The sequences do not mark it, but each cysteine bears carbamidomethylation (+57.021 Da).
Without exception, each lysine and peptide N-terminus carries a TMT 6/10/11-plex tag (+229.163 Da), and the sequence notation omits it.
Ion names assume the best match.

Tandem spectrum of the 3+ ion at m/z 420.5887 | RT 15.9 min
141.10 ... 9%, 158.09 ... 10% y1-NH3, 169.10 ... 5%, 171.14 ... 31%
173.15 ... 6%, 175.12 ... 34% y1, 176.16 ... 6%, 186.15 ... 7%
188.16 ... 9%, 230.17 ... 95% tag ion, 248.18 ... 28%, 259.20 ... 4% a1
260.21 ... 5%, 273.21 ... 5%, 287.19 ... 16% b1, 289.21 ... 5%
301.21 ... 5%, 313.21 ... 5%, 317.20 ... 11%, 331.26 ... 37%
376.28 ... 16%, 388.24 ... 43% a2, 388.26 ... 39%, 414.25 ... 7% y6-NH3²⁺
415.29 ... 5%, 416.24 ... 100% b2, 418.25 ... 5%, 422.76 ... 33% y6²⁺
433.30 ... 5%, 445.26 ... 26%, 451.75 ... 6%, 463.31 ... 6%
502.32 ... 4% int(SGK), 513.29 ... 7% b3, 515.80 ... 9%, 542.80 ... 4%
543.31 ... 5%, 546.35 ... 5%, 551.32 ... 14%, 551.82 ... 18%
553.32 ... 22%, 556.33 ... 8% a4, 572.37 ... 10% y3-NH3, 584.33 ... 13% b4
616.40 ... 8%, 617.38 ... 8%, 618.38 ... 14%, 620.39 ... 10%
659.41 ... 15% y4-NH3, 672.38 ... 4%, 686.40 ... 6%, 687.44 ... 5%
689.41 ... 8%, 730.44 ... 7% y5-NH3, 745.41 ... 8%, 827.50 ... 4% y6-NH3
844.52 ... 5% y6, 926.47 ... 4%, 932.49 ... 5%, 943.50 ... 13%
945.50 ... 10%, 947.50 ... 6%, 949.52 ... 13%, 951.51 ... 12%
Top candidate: GEPASGKR
Reliability: very high, 99%
Modifications: only the fixed ones; Molecular formula: C48[13C]8H96N14[15N]2O16; From protein: Vesicle-fusing ATPase (Nsf, P46460); Protein positions: 162-169; Protein's organism: Mus musculus; Precursor neutral mass: 1258.744 Da; Order taken from the database: S5-K7

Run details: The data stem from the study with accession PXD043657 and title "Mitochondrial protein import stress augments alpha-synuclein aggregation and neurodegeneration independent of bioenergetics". Sample origin: Mus musculus. Recorded for this sample: material: spinal cord, Triton X-100 insoluble fraction; extract: 0.5% Triton X-100 insoluble fraction. The proteins underwent trypsin digestion. Data acquired on Orbitrap Fusion Lumos.